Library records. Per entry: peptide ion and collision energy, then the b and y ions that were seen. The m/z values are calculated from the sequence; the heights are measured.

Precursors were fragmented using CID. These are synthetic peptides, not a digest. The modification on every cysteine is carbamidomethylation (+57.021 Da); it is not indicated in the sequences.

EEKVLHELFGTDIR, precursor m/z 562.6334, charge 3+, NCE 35
• mz=288.203; rel=100; id=y2
• mz=699.849; rel=58; id=b12++
• mz=708.367; rel=24; id=y6
• mz=821.452; rel=8; id=y7
• mz=544.280; rel=7; id=y9++
• mz=489.766; rel=4; id=b8++
• mz=714.404; rel=4; id=y12++
• mz=504.278; rel=4; id=y4
• mz=433.224; rel=3; id=b7++
• mz=650.356; rel=3; id=y11++
• mz=950.494; rel=3; id=y8
• mz=600.822; rel=3; id=y10++
• mz=175.119; rel=3; id=y1
• mz=561.299; rel=3; id=y5
• mz=475.751; rel=2; id=y8++
• mz=403.230; rel=2; id=y3
• mz=736.399; rel=2; id=b6
• mz=354.687; rel=1; id=y6++
• mz=978.525; rel=1; id=b8
• mz=642.335; rel=1; id=b11++
• mz=411.229; rel=1; id=y7++
• mz=599.340; rel=1; id=b5
• mz=387.187; rel=1; id=b3
• mz=865.441; rel=1; id=b7
• mz=486.256; rel=1; id=b4
• mz=368.703; rel=1; id=b6++
• mz=591.811; rel=1; id=b10++
• mz=300.174; rel=1; id=b5++
• mz=778.925; rel=1; id=y13++
• mz=259.092; rel=1; id=b2
• mz=756.391; rel=1; id=b13++
• mz=281.153; rel=1; id=y5++
• mz=563.301; rel=1; id=b9++
• mz=1125.594; rel=1; id=b9
• mz=1087.553; rel=1; id=y9

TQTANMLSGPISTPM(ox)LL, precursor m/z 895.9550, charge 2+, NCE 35
• mz=489.274; rel=100; id=y4
• mz=1114.556; rel=85; id=b11
• mz=1302.636; rel=74; id=b13
• mz=790.438; rel=58; id=y7
• mz=677.354; rel=37; id=y6
• mz=887.491; rel=29; id=y8
• mz=590.322; rel=27; id=y5
• mz=1201.588; rel=23; id=b12
• mz=1031.544; rel=21; id=y10
• mz=1144.628; rel=20; id=y11
• mz=1561.796; rel=20; id=y15
• mz=1001.472; rel=20; id=b10
• mz=647.282; rel=17; id=b6
• mz=1389.712; rel=16; id=y13
• mz=1275.669; rel=10; id=y12
• mz=760.366; rel=9; id=b7
• mz=847.398; rel=8; id=b8
• mz=944.512; rel=7; id=y9
• mz=402.198; rel=6; id=b4
• mz=331.161; rel=6; id=b3
• mz=516.241; rel=5; id=b5
• mz=1546.724; rel=5; id=b15
• mz=1460.749; rel=4; id=y14
• mz=1399.689; rel=3; id=b14
• mz=904.419; rel=2; id=b9
• mz=392.221; rel=2; id=y3

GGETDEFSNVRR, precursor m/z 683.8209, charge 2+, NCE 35
• mz=454.241; rel=100; id=y7++
• mz=562.278; rel=39; id=y9++
• mz=389.720; rel=26; id=y6++
• mz=1192.523; rel=21; id=b11
• mz=778.432; rel=8; id=y6
• mz=511.754; rel=6; id=y8++
• mz=655.310; rel=6; id=y11++
• mz=626.799; rel=5; id=y10++
• mz=589.210; rel=3; id=b6
• mz=544.331; rel=3; id=y4
• mz=631.363; rel=3; id=y5
• mz=460.167; rel=2; id=b5
• mz=430.288; rel=2; id=y3
• mz=736.278; rel=2; id=b7
• mz=907.474; rel=2; id=y7
• mz=244.093; rel=2; id=b3
• mz=345.140; rel=2; id=b4
• mz=1036.422; rel=1; id=b10
• mz=331.220; rel=1; id=y2
• mz=823.310; rel=1; id=b8
• mz=1022.501; rel=1; id=y8
• mz=937.353; rel=1; id=b9
• mz=1123.549; rel=1; id=y9
• mz=1252.592; rel=1; id=y10

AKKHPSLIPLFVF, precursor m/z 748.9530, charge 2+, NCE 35
• mz=666.414; rel=100; id=b12++
• mz=875.546; rel=35; id=b8
• mz=622.360; rel=20; id=y5
• mz=616.879; rel=20; id=b11++
• mz=1032.613; rel=7; id=y9
• mz=1085.683; rel=6; id=b10
• mz=1232.751; rel=5; id=b11
• mz=1169.672; rel=5; id=y10
• mz=735.444; rel=3; id=y6
• mz=762.462; rel=2; id=b7
• mz=543.345; rel=2; id=b10++
• mz=412.223; rel=2; id=y3
• mz=1297.767; rel=2; id=y11
• mz=465.293; rel=2; id=b4
• mz=328.234; rel=1; id=b3
• mz=649.378; rel=1; id=b6
• mz=649.387; rel=1; id=y11++
• mz=265.155; rel=1; id=y2
• mz=972.599; rel=1; id=b9
• mz=713.434; rel=1; id=y12++
• mz=935.560; rel=1; id=y8
• mz=585.340; rel=1; id=y10++
• mz=438.277; rel=1; id=b8++
• mz=486.803; rel=1; id=b9++
• mz=848.528; rel=1; id=y7
• mz=525.307; rel=1; id=y4
• mz=1331.820; rel=1; id=b12
• mz=325.193; rel=1; id=b6++

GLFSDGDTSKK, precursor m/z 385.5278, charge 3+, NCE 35
• mz=492.735; rel=100; id=y9++
• mz=171.113; rel=7; id=b2
• mz=419.201; rel=5; id=y8++
• mz=318.172; rel=2; id=y6++
• mz=318.181; rel=2; id=b3
• mz=375.685; rel=1; id=y7++
• mz=520.240; rel=1; id=b5
• mz=232.147; rel=1; id=y4++
• mz=463.287; rel=1; id=y4
• mz=405.213; rel=1; id=b4
• mz=635.336; rel=1; id=y6
• mz=504.735; rel=1; id=b10++
• mz=578.314; rel=1; id=y5
• mz=147.113; rel=1; id=y1
• mz=692.289; rel=1; id=b7
• mz=362.240; rel=1; id=y3
• mz=750.363; rel=1; id=y7
• mz=289.661; rel=1; id=y5++
• mz=549.277; rel=1; id=y10++
• mz=837.395; rel=1; id=y8

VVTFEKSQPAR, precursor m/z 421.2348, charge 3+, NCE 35
• mz=532.280; rel=100; id=y9++
• mz=199.144; rel=9; id=b2
• mz=481.756; rel=7; id=y8++
• mz=343.209; rel=3; id=y3
• mz=581.814; rel=3; id=y10++
• mz=408.222; rel=2; id=y7++
• mz=300.192; rel=1; id=b3
• mz=460.248; rel=1; id=b8++
• mz=172.108; rel=1; id=y3++
• mz=558.299; rel=1; id=y5
• mz=279.653; rel=1; id=y5++
• mz=396.219; rel=1; id=b7++
• mz=471.267; rel=1; id=y4
• mz=686.394; rel=1; id=y6
• mz=175.119; rel=1; id=y1
• mz=576.303; rel=1; id=b5
• mz=447.260; rel=1; id=b4
• mz=704.398; rel=1; id=b6
• mz=508.774; rel=1; id=b9++
• mz=544.293; rel=1; id=b10++
• mz=236.137; rel=1; id=y4++
• mz=246.156; rel=1; id=y2
• mz=791.430; rel=1; id=b7
• mz=919.488; rel=1; id=b8
• mz=352.703; rel=1; id=b6++
• mz=815.437; rel=1; id=y7

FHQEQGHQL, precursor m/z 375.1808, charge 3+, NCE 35
• mz=454.241; rel=100; id=y4
• mz=335.651; rel=94; id=b5++
• mz=271.622; rel=27; id=b4++
• mz=496.720; rel=25; id=b8++
• mz=285.135; rel=16; id=b2
• mz=542.236; rel=15; id=b4
• mz=291.653; rel=14; id=y5++
• mz=582.299; rel=10; id=y5
• mz=420.204; rel=9; id=y7++
• mz=432.691; rel=8; id=b7++
• mz=488.733; rel=7; id=y8++
• mz=413.193; rel=7; id=b3
• mz=260.160; rel=6; id=y2
• mz=356.175; rel=3; id=y6++
• mz=132.102; rel=3; id=y1
• mz=397.219; rel=2; id=y3
• mz=227.624; rel=2; id=y4++
• mz=670.294; rel=1; id=b5
• mz=207.100; rel=1; id=b3++
• mz=199.113; rel=1; id=y3++
• mz=711.342; rel=1; id=y6
• mz=864.375; rel=1; id=b7
• mz=727.316; rel=1; id=b6

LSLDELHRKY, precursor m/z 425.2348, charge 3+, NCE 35
• mz=537.291; rel=100; id=y8++
• mz=580.807; rel=52; id=y9++
• mz=480.749; rel=12; id=y7++
• mz=201.123; rel=8; id=b2
• mz=358.714; rel=5; id=y5++
• mz=546.812; rel=5; id=b9++
• mz=182.081; rel=4; id=y1
• mz=466.277; rel=1; id=y3
• mz=310.176; rel=1; id=y2
• mz=302.172; rel=1; id=y4++
• mz=404.714; rel=1; id=b7++
• mz=558.277; rel=1; id=b5
• mz=603.336; rel=1; id=y4
• mz=314.207; rel=1; id=b3
• mz=716.420; rel=1; id=y5
• mz=429.234; rel=1; id=b4
• mz=671.361; rel=1; id=b6
• mz=960.490; rel=1; id=y7
• mz=845.463; rel=1; id=y6
• mz=964.521; rel=1; id=b8
• mz=423.235; rel=1; id=y6++